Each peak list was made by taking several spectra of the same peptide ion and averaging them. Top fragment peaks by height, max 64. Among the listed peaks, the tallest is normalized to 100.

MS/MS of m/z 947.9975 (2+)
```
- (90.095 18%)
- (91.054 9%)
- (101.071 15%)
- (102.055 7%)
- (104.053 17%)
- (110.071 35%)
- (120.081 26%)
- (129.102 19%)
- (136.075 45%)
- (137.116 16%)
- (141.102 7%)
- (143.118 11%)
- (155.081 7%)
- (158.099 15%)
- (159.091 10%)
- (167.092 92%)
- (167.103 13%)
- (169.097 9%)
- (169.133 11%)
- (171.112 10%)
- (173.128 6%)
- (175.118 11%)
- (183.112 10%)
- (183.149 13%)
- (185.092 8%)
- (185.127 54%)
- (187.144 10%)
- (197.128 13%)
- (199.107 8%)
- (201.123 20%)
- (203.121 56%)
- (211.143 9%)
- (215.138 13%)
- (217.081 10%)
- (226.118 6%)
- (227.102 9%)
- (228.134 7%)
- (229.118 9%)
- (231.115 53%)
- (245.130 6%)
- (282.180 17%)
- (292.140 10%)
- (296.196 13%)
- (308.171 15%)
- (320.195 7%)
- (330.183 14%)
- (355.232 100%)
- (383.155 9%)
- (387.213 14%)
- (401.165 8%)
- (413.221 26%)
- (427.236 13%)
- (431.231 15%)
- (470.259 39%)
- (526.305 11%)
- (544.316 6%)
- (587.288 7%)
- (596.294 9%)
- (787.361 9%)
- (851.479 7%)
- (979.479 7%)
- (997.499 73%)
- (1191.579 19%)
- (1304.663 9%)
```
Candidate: MVVTLIH[+57.0215]PIAMDDGLR[+57.0215] - likely or MVVTLIHPIAM[+57.0215]DDGLR[+57.0215] - long shot
Peak assignments for the leading candidate: 104.053 [imm. M]; 110.071 [imm. H]; 203.121 [a2]; 231.115 [b2]; 282.180 [int. PIA]; 330.183 [b3]; 401.165 [int. DDGL]; 413.221 [b4-H2O]; 431.231 [b4]; 526.305 [b5-H2O]; 544.316 [b5]; 851.479 [b7]

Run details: Sample from Escherichia coli. Note that fragmentation was by HCD.